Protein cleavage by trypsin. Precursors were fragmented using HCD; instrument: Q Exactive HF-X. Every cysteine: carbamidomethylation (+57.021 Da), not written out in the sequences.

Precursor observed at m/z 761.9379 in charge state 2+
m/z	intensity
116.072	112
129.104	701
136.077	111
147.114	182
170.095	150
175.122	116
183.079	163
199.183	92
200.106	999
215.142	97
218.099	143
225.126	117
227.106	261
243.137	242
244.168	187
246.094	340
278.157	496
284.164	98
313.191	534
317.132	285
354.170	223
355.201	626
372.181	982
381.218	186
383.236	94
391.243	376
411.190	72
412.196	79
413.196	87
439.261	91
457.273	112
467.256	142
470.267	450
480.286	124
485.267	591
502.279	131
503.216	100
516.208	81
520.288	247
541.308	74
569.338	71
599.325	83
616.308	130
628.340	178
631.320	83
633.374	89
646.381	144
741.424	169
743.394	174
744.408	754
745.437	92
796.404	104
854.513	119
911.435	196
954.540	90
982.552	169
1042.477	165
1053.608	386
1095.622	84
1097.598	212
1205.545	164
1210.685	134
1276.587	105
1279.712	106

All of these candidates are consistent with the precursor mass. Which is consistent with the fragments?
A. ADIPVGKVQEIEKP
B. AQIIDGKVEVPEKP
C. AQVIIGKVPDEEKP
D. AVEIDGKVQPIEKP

B fits best. Matched b and y ions: 4 for A, 12 for B, 4 for C and 3 for D.

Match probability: 99%
Assigned peaks: 200.106: b2, 355.201: y3-H2O, 313.191: b3, 470.267: y4, 1053.608: b10, 1097.598: y10, 244.168: y2, 183.079: b2-NH3, 1210.685: y11, 116.072: y1, 1279.712: b12, 954.540: b9, 541.308: b5, 569.338: y5